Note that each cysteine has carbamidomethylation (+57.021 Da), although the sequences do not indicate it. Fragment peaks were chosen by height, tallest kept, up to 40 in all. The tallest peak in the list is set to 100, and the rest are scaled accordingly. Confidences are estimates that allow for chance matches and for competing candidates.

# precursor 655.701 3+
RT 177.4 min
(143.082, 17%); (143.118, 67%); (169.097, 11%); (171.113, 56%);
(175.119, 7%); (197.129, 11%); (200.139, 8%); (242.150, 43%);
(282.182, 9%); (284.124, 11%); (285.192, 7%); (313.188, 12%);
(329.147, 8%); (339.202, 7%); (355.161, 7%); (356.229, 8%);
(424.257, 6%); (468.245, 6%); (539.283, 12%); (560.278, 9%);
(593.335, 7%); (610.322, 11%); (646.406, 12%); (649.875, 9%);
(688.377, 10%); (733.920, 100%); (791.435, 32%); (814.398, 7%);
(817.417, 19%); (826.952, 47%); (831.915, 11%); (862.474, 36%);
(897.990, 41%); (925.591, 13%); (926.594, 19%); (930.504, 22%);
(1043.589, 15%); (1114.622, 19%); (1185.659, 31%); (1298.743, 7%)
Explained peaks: 733.92 is y13++ | 143.12 is a2+ | 171.11 is b2+ | 826.95 is y15++ | 242.15 is b3+ | 897.99 is y17++ | 862.47 is y16++ | 791.44 is y14++ | 1185.66 is y10+ | 930.50 is y7+ | 817.42 is y6+ | 1114.62 is y9+ | 143.08 is internal-AA | 1043.59 is y8+ | 313.19 is b4+ | 284.12 is internal-ADP | 169.10 is internal-PA | 688.38 is y5+ | 649.88 is y11++ | 282.18 is internal-PAI | 560.28 is y4+ | 329.15 is internal-AAAD | 593.34 is y10++ | 285.19 is a4+ | 175.12 is y1+ | 355.16 is internal-AADP | 1298.74 is y11+ | 424.26 is internal-PAIAA
ID: GLAAADPAIAALIEKEQQR (99%)
Modified residues: none
Formula: C85H145N25O28
Bonds covered: 14 of 18
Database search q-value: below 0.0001

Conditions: Sample conditions: organism: Synechococcus; treatment: cyanophage infection. Peptides were produced with trypsin as the protease. Tandem mass spectra were obtained on Q Exactive by means of HCD fragmentation.